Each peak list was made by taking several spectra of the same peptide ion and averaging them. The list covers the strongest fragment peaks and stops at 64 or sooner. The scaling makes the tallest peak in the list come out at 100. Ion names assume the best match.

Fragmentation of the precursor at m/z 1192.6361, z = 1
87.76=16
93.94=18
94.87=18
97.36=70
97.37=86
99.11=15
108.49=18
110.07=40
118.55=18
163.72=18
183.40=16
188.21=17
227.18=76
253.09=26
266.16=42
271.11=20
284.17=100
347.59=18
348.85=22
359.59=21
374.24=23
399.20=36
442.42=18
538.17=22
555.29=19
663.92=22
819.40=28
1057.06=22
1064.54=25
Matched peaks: {"immonium H": 110.07, "b2": 227.18, "y2-H2O": 266.16, "y2": 284.17, "b3": 374.24, "y3": 399.20, "y5": 555.29, "y7": 819.40}
Leading candidate: ILFYTGVN(deam)HK
Posterior probability: 99%
PTMs: deamidation on N8
Formula: C57H85N13O15
Cleavages seen: 5 of 9
Protein's organism: Escherichia coli
Residues the ladder does not order: Y4-T5, G6-V7, H9-K10

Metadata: The sample derives from Escherichia coli. Peptides were fragmented with HCD.